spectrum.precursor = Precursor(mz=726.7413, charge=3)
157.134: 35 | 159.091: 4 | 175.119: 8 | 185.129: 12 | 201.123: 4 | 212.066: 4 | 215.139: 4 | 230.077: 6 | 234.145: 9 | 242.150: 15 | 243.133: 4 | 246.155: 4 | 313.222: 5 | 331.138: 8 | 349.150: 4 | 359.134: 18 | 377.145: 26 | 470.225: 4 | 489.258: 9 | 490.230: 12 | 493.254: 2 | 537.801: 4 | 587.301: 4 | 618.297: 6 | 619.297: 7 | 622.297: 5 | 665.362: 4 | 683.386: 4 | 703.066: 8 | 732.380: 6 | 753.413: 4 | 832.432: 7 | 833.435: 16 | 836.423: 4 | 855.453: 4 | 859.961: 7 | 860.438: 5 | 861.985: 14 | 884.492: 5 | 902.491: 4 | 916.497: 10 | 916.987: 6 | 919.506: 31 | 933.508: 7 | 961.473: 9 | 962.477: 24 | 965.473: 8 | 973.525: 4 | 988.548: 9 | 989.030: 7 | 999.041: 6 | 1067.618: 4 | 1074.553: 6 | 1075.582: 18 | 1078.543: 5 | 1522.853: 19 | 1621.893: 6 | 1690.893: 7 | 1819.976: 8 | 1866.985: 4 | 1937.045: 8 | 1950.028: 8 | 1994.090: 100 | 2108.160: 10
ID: no confident match
Neutral mass: 2177.202 Da

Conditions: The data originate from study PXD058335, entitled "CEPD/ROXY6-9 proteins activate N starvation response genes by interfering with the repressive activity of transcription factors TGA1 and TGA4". This sample is of Arabidopsis thaliana origin. Conditions of this sample: strain: Col-0; material: root; treatment: biotin 150 µM, 1 h; extract: streptavidin pull-down of biotinylated proteins. The proteins underwent trypsin digestion. Instrument for these spectra: Q Exactive HF. The software merged each recognised isotope cluster into one peak at charge 1.